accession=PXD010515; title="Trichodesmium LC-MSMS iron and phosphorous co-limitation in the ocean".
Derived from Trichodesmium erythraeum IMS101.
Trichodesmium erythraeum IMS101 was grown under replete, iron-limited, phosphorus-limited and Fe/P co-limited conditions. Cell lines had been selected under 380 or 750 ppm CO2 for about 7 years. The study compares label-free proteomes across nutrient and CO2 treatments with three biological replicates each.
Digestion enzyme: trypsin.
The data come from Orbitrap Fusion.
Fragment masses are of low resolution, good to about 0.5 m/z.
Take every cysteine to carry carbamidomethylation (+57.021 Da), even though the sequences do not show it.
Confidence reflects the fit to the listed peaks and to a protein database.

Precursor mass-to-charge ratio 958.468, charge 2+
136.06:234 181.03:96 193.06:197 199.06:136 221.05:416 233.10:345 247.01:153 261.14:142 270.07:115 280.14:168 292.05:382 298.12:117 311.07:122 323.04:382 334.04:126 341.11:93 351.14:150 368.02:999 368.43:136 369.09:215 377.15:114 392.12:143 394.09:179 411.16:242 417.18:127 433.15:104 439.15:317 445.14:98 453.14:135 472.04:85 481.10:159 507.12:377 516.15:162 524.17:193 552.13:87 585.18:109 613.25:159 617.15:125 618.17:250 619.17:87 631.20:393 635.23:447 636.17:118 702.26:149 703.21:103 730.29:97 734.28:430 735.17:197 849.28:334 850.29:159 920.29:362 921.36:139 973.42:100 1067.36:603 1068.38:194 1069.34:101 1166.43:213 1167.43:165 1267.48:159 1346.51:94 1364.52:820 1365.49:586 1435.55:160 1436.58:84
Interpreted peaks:
368.02	b3
1364.52	y12
1067.36	y9
1365.49	y12 M+1
635.23	y5
734.28	y6
221.05	b2
631.20	b6-H2O
507.12	y4
920.29	y8
849.28	y7
618.17	y5-NH3
136.06	immonium Y
1166.43	y10
735.17	y6 M+1
193.06	a2
1068.38	y9 M+1
524.17	a5
1167.43	y10 M+1
1435.55	y13
481.10	b4
850.29	y7 M+1
1267.48	y11
392.12	y3
921.36	y8 M+1
453.14	a4
617.15	y5-H2O
636.17	y5 M+1
1346.51	y12-H2O
552.13	b5
619.17	y5-NH3 M+1
1436.58	y13 M+1
Shortlist:
1. GYFIAPTVFADVQDNMK (0.99)
Mods: none | Formula: C88H130N20O26S | Share of listed intensity explained: 64% | Backbone bonds with an ion: 13 of 16 | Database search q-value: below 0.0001 | Observed mass: 1914.921 Da | Residues the ladder does not order: G1-Y2, N15-K17